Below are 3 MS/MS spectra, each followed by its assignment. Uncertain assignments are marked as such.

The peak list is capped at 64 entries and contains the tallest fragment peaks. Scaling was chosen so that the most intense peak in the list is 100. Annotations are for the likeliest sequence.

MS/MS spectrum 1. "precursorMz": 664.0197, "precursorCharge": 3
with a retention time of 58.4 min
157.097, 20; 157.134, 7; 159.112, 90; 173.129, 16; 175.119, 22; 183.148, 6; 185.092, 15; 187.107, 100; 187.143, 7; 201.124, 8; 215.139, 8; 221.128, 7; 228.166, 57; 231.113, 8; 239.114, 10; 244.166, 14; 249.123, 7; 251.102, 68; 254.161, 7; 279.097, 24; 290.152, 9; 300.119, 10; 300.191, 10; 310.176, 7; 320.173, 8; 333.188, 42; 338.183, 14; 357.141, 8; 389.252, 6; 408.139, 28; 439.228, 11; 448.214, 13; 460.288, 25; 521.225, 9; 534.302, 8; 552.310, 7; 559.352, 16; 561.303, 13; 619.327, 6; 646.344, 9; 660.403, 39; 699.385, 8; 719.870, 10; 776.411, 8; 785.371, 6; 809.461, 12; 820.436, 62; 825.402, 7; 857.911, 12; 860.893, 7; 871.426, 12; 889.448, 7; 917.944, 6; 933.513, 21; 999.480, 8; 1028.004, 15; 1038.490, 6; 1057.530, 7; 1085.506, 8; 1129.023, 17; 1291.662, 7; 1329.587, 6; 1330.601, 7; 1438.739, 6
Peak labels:
a2: 173.129
y1: 175.119
b2: 201.124
b3-H2O: 320.173
b3: 338.183
y3: 389.252
b4: 439.228
y4: 460.288
b5-H2O: 534.302
b5: 552.310
y5: 559.352
y11++: 646.344
y6: 660.403
b6: 699.385
y12++: 719.870
y13++: 776.411
y7: 820.436
b8: 871.426
y8: 933.513
b9: 1057.530
y11: 1291.662
y12: 1438.739
Candidates:
1. SLHTLFGDK(+58.01)LC(+57.02)TVATLR [0.75]

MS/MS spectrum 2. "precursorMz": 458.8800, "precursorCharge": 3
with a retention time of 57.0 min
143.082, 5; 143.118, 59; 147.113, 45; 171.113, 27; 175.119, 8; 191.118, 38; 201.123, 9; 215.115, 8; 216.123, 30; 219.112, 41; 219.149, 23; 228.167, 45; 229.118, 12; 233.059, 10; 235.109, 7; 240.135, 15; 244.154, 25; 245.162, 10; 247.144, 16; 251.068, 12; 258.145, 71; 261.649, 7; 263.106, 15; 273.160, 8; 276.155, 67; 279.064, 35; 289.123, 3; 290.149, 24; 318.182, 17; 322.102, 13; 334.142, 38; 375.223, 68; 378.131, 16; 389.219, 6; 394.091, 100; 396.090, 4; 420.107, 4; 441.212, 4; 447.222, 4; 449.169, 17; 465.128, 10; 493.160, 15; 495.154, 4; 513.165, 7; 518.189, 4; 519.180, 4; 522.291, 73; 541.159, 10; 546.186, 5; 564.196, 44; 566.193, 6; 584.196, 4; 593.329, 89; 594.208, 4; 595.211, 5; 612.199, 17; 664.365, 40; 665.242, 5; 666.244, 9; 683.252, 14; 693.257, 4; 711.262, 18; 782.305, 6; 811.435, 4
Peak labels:
int. AA: 143.082
a2: 143.118
y1: 147.113
b2: 171.113
int. FA-CO: 191.118
int. VE-CO: 201.123
int. FA: 219.112
int. FV-CO: 219.149
int. VE: 229.118
int. VM(+31.99)-CO: 235.109
int. FV: 247.144
int. M(+31.99)D-CO: 251.068
y2-H2O: 258.145
y4++: 261.649
int. VM(+31.99): 263.106
y2: 276.155
int. M(+31.99)D: 279.064
int. FAA: 290.149
int. AFV: 318.182
b3: 334.142
y3: 375.223
int. VM(+31.99)D: 378.131
int. AAFV: 389.219
int. M(+31.99)DD: 394.091
int. AFVE: 447.222
b4: 449.169
int. VM(+31.99)DD: 493.160
y4: 522.291
int. M(+31.99)DDF: 541.159
b5-H2O: 546.186
b5: 564.196
y5: 593.329
y6: 664.365
b6-H2O: 693.257
b6: 711.262
b7: 782.305
y7: 811.435
Candidates:
1. AVM(+31.99)DDFAAFVEK [0.90]
Protein's organism: Homo sapiens

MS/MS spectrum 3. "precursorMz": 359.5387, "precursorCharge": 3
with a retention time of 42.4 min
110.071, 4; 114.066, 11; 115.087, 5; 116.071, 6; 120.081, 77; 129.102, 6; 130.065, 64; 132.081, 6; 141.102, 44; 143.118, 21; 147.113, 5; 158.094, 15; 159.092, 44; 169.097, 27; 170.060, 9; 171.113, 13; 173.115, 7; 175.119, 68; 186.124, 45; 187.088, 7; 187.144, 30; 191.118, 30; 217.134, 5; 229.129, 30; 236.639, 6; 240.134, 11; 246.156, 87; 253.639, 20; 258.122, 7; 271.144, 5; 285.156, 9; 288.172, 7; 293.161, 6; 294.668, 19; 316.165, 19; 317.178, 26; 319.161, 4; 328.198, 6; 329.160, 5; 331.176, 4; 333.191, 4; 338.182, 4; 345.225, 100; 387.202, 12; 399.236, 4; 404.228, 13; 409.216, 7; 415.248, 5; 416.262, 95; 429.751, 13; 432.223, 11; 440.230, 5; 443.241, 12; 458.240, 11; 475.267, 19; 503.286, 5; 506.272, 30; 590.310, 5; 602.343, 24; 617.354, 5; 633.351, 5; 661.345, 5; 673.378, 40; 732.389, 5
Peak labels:
immonium F: 120.081
int. AV-CO: 143.118
y1-NH3: 158.094
immonium W: 159.092
int. AV: 171.113
y3++: 173.115
y1: 175.119
a2: 191.118
y2-NH3: 229.129
y2: 246.156
int. AW: 258.122
y5-NH3++: 293.161
y3-NH3: 328.198
int. AWA: 329.160
b5++: 331.176
int. FK(+57.02): 333.191
y3: 345.225
b3-NH3: 387.202
y4-NH3: 399.236
b3: 404.228
y4: 416.262
y7++: 429.751
int. K(+57.02)AW: 443.241
b4-NH3: 458.240
b4: 475.267
y8++: 503.286
int. FK(+57.02)AW: 590.310
y5: 602.343
a5: 633.351
b5: 661.345
y6: 673.378
b6: 732.389
Candidates:
1. AFK(+57.02)AWAVAR [0.90]
Protein's organism: Homo sapiens

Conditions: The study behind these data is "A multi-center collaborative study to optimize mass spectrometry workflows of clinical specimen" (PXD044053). This one is from Homo sapiens. Digested with trypsin. Fragmentation type: HCD.